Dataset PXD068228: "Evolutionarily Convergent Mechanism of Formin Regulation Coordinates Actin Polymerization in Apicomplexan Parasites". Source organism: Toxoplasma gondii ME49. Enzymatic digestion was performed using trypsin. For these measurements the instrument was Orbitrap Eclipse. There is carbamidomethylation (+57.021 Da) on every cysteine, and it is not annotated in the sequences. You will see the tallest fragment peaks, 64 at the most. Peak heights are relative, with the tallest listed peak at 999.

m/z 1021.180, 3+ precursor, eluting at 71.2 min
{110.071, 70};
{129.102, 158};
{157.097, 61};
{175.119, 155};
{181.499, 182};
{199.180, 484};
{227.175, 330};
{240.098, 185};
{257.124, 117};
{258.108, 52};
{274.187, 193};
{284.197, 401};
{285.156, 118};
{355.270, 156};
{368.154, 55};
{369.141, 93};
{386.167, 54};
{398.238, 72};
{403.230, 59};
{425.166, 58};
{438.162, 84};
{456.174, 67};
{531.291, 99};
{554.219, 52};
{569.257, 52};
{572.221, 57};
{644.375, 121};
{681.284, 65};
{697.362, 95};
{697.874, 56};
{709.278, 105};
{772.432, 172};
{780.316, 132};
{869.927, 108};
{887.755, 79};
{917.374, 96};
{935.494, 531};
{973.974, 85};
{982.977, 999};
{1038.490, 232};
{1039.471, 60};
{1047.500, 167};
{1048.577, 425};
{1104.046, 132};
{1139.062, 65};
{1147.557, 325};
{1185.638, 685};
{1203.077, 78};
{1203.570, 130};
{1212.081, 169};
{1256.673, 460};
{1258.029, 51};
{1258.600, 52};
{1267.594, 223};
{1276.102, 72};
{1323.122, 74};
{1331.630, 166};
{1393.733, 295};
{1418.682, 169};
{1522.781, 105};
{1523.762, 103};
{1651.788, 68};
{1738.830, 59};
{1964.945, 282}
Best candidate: LIGVQQESLEPESEEHAHLYQLQEVR
Confidence: near certain
Modified residues: none
Molecular formula: C133H209N37O46
Intensity explained: 82%
Cleavages seen: 21 of 25
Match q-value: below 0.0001
Protein: Transmembrane protein (TGME49_311230, A0A125YPQ0)
Position in protein: 4148-4173
Species: Toxoplasma gondii
Precursor neutral mass: 3060.518 Da
Order not fixed by the main ion series: V4-Q5, P11-E12, S13-E14
Assigned peaks: {"110.07": "Imm-H", "129.10": "internal-GV-CO", "157.10": "internal-GV", "175.12": "y1", "199.18": "a2", "227.18": "b2", "240.10": "internal-QE-H2O", "257.12": "internal-QQ", "258.11": "internal-QE", "274.19": "y2", "284.20": "b3", "285.16": "internal-GVQ", "368.15": "internal-QQE-H2O", "386.17": "internal-QQE", "398.24": "internal-IGVQ", "403.23": "y3", "531.29": "y4", "572.22": "internal-PESEE", "644.38": "y5", "709.28": "internal-PESEEH", "772.43": "y6", "869.93": "y14^2+", "935.49": "y7", "973.97": "y16-H2O^2+", "982.98": "y16^2+", "1038.49": "y17-H2O^2+", "1047.50": "y17^2+", "1048.58": "y8", "1104.05": "y18^2+", "1147.56": "y19^2+", "1185.64": "y9", "1203.08": "y20-H2O^2+", "1203.57": "y20-NH3^2+", "1212.08": "y20^2+", "1256.67": "y10", "1267.59": "y21-NH3^2+", "1276.10": "y21^2+", "1331.63": "y22-NH3^2+", "1393.73": "y11", "1522.78": "y12", "1964.95": "y16"}